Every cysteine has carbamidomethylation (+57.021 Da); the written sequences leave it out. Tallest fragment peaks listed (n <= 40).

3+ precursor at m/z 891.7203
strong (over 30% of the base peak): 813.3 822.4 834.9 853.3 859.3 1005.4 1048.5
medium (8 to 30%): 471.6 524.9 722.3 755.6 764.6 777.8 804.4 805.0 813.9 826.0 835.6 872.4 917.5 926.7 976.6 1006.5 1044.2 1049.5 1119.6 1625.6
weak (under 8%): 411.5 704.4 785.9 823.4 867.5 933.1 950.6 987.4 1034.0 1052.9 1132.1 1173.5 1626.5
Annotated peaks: 471.6 (y5), 822.4 (y8 +PSS[+79.9663]), 1048.5 (y10 +PE), 524.9 (y10++), 1119.6 (y11 +A), 834.9 (y16++), 933.1 (y18++ +PV), 976.6 (y19++ +S), 1034.0 (y20++ +D), 1132.1 (y22++ +PV), 722.3 (b6), 1005.4 (b9 +SPV), 1173.5 (b11 +PA), 1625.6 (b15), 926.7 (b17++ +PE), 950.6 (y10-H3PO4), 785.9 (y16-H3PO4++), 826.0 (y16-H2O++), 987.4 (b9-H2O), 764.6 (b15-H3PO4++), 917.5 (b17-H2O++), 1052.9 (b20-H3PO4++), 804.4 (y8-H2O or b15-H2O++), 813.3 (b15++ or b16-H3PO4++), 859.3 (p-H3PO4+++), 823.4 (y8 M+1), 1006.5 (b9 M+1), 1049.5 (y10 M+1), 1626.5 (b15 M+1)
First choice: SRS[+79.9663]PVDSPVPASM[+15.9949]FAPEPSS[+79.9663]PGAAR - 0.70 or SRS[+79.9663]PVDSPVPASM[+15.9949]FAPEPS[+79.9663]SPGAAR - 0.15 or S[+79.9663]RSPVDSPVPASM[+15.9949]FAPEPSS[+79.9663]PGAAR - 0.05 or SRSPVDS[+79.9663]PVPASM[+15.9949]FAPEPSS[+79.9663]PGAAR - 0.05
Positional isomers that this scan does not fully resolve.
Measured neutral mass: 2672.139 Da

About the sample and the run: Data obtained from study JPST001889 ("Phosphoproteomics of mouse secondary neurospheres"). Derived from Mus musculus. Experimental condition: material: secondary neurospheres (neural stem cells). Cleaved with trypsin. The measurements were made on LTQ Orbitrap. Fragment tolerance: 0.5 m/z.